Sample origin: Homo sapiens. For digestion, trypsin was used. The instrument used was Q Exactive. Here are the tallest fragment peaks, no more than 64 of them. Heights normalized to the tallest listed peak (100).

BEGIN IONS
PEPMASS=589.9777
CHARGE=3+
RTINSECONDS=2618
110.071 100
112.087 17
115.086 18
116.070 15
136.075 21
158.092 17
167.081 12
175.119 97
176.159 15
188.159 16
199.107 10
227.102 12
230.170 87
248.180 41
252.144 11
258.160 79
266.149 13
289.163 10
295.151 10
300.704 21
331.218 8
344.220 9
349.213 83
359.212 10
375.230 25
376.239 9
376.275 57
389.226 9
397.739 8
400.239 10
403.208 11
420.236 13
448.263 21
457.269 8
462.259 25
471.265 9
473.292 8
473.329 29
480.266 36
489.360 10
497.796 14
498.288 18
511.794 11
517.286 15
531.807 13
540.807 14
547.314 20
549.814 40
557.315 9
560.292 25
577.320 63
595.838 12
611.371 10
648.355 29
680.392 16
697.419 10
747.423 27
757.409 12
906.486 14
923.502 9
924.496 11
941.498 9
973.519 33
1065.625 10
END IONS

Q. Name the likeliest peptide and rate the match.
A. [TMT6plex]-ERLS[Phospho]PEVAPPAHR
How sure: almost certain, 99%

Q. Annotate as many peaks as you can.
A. 110.071 Imm-H; 175.119 y1; 230.170 tag ion; 349.213 b4-H3PO4^2; 258.160 b2^2; 577.320 y5; 480.266 y4; 973.519 y9; 648.355 y6; 747.423 y7; 560.292 y5-NH3; 462.259 b6-H3PO4^2; 547.314 b8-H3PO4^2; 498.288 b2-NH3; 158.092 y1-NH3; 112.087 Imm-R-NH3; 266.149 int APP; 595.838 b9-H3PO4^2; 227.102 int PE; 511.794 b7-H3PO4^2; 403.208 int PPAH; 295.151 y2-NH3; 289.163 y5^2; 697.419 b4-H3PO4; 611.371 b3-NH3; 359.212 b1; 199.107 int PE-CO; 557.315 precursor-H3PO4^3; 331.218 a1; 397.739 b5-H3PO4^2

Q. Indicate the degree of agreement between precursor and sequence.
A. The mass error is +4.6 ppm, as the calculated m/z is 589.9750.

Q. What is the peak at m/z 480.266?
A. m/z 480.266 is labelled y4, which refers to the last 4 residues (PAHR), charge 1+.

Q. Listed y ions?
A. y1, y4, y5, y6, y7 and y9.